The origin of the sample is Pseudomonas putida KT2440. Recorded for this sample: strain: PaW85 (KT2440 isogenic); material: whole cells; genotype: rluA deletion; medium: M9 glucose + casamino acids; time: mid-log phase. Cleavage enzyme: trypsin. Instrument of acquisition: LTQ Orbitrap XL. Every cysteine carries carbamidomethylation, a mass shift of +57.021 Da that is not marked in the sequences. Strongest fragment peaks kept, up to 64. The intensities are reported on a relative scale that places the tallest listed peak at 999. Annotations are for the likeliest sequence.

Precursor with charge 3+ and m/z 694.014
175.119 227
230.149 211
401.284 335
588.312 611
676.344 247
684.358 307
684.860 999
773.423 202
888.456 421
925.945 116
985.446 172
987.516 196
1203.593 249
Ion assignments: 588.312 [y5]; 773.423 [y7 +GK]; 888.456 [y8 +D]; 987.516 [y9 +V]; 1203.593 [y11 +SE]; 925.945 [y16 2+]; 230.149 [b2 +TK]
Best hit: TKEQYVQSEVDGKPTGWK
Assignment confidence: 0.90
Chemical formula: C92H142N24O31 | Intensity explained: 47% | Cleavages seen: 6 of 17 | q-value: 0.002 | Organism: Pseudomonas putida